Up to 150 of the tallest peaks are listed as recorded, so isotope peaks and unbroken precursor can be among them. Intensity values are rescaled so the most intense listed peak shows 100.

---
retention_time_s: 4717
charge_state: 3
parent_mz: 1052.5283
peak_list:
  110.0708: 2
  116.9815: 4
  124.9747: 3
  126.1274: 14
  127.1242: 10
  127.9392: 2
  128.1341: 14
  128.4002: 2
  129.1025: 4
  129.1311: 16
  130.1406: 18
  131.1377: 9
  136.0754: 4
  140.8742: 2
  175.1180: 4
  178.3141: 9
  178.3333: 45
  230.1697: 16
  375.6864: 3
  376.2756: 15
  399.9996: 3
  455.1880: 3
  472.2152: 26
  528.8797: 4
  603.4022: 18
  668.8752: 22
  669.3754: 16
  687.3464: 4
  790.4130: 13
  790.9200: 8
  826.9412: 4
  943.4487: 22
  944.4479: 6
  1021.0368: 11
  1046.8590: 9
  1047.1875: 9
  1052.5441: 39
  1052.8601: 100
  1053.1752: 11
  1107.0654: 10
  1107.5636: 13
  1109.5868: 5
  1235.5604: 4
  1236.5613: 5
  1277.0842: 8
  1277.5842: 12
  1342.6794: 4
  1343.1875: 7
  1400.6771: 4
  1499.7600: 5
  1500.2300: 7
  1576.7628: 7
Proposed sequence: RAEDGSVIDYELIDQDARDLYDAGVK(+229.16)
ID confidence: 90%
Formula: C133[13C]4H216N35[15N]O49; Calculated mass: 3154.5621 Da; Explained intensity: 57%; Bonds covered: 9 of 25; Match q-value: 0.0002; Species: Homo sapiens; Residues the ladder does not order: A2-D4, G5-D9, Y10-E11, L12-D14, Q15-D16, A17-R18, D19-D22, A23-V25
Peak assignments: 126.1274 is reporter, 127.1242 is reporter, 128.1341 is reporter, 129.1311 is reporter, 130.1406 is reporter, 131.1377 is reporter, 136.0754 is imm. Y, 230.1697 is cleaved tag, 376.2756 is y1, 455.1880 is b4-NH3, 472.2152 is b4, 603.4022 is y4, 668.8752 is y10 2+, 669.3754 is y10 2+ M+1, 790.4130 is y12 2+, 790.9200 is y12 2+ M+1, 943.4487 is b9, 944.4479 is b9 M+1, 1046.8590 is prec-NH3 3+, 1047.1875 is prec-NH3 3+ M+1, 1107.0654 is y17 2+, 1107.5636 is y17 2+ M+1, 1109.5868 is y8, 1235.5604 is b11, 1236.5613 is b11 M+1, 1277.0842 is b22 2+, 1277.5842 is b22 2+ M+1, 1342.6794 is y22 2+, 1343.1875 is y22 2+ M+1, 1500.2300 is y25 2+, 1576.7628 is b14

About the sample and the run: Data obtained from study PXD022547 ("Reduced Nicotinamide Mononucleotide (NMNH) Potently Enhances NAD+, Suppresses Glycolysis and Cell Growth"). The sample under study is from Homo sapiens. The sample: material: cultured cells. Protease for the digest: trypsin. MS/MS on Orbitrap Fusion Lumos, fragmentation by HCD.